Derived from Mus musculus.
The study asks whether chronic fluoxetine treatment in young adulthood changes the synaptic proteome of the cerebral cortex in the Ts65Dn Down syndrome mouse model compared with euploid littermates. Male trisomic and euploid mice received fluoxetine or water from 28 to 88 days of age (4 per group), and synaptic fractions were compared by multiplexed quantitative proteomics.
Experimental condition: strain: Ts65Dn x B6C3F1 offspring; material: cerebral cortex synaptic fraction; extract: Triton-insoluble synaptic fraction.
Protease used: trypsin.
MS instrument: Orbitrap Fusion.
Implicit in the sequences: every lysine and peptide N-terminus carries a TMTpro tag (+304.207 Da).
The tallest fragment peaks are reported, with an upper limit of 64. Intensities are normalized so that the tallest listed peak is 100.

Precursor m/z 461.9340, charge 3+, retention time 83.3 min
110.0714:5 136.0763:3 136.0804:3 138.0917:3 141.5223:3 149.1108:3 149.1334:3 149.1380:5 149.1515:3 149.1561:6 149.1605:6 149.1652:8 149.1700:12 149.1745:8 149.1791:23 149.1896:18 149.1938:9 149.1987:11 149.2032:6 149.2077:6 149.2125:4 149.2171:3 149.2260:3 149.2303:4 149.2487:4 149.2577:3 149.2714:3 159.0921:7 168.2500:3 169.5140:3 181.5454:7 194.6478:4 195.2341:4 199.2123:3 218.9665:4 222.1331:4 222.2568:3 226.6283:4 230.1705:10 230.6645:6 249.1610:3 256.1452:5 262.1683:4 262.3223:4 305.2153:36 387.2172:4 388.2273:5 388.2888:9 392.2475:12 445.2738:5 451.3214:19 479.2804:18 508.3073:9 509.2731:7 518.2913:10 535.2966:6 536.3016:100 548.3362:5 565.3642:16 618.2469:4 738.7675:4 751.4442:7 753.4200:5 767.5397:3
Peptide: SSGPWNK
P(correct): 0.98
Mods: only the fixed ones
Explained intensity: 45%
Bond coverage: 6 of 6
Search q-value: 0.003
Protein match: Protein CDV3 (Cdv3, Q4VAA2)
Organism: Mus musculus
Residues whose order the peaks leave open: none
Peaks accounted for:
536.3016	b3
305.2153	cleaved tag
451.3214	y1
479.2804	b2
565.3642	y2
392.2475	b1
518.2913	b3-H2O
508.3073	a3
751.4442	y3
159.0921	W immonium
548.3362	y2-NH3